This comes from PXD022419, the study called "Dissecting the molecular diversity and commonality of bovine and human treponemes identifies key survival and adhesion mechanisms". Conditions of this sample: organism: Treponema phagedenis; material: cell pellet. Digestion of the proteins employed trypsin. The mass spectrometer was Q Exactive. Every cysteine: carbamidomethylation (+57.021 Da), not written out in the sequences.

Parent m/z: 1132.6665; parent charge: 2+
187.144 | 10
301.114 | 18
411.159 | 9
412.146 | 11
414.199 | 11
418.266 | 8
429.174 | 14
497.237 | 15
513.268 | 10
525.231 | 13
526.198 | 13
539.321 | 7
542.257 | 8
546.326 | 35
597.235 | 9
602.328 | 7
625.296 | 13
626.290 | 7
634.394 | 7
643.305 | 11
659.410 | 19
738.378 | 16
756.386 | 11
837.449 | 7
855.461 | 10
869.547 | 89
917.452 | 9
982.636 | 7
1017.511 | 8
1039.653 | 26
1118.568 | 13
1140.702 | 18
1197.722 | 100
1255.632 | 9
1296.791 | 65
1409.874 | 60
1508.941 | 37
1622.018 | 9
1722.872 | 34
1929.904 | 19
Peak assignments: 418.266 (y4) | 546.326 (y6) | 659.410 (y7) | 869.547 (y9) | 982.636 (y10) | 1039.653 (y11) | 1140.702 (y12) | 1197.722 (y13) | 1296.791 (y14) | 1409.874 (y15) | 1508.941 (y16) | 1622.018 (y17) | 643.305 (b6) | 756.386 (b7) | 855.461 (b8) | 497.237 (b5-H2O) | 625.296 (b6-H2O) | 738.378 (b7-H2O) | 837.449 (b8-H2O) | 187.144 (a2) | 301.114 (internal QDG) | 414.199 (internal IQDG) | 429.174 (internal QDGQ) | 539.321 (internal PLIGAS)
Peptide matches:
#1 TIQDGQIVIVGTGLPLIGASLAK: 99%
Formula: C102H178N26O31 | Precursor error: +1.5 ppm | Bond coverage: 12 of 22